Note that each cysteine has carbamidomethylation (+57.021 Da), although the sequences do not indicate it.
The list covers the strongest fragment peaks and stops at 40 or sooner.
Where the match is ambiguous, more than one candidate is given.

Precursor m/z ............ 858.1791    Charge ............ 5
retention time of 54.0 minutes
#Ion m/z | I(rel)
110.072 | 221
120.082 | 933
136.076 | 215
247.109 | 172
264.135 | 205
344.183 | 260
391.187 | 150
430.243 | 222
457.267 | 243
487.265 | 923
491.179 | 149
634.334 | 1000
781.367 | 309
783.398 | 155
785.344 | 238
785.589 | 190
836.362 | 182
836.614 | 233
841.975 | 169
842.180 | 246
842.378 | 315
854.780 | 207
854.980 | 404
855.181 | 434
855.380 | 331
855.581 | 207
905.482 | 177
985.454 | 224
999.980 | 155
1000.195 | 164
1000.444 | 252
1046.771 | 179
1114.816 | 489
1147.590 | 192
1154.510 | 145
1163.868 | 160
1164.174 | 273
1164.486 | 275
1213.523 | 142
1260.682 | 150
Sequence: QYDTYGEEGLKDGHQSSHGDIFSHFFGDFGFM[Oxidation]FGGTPR (0.60)
Fragment annotation: 110.072 is imm. H, 120.082 is imm. F, 136.076 is imm. Y, 264.135 is a2, 391.187 is y7(2+), 430.243 is y4, 487.265 is y5, 491.179 is b4-NH3, 634.334 is y6, 781.367 is y7, 854.780 is precursor-NH3(5+), 854.980 is precursor-NH3(5+) iso1, 855.181 is precursor-NH3(5+) iso2, 855.380 is precursor-NH3(5+) iso3, 985.454 is y9

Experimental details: Source organism: Homo sapiens. Proteolysis was carried out with trypsin. Frag. method: HCD.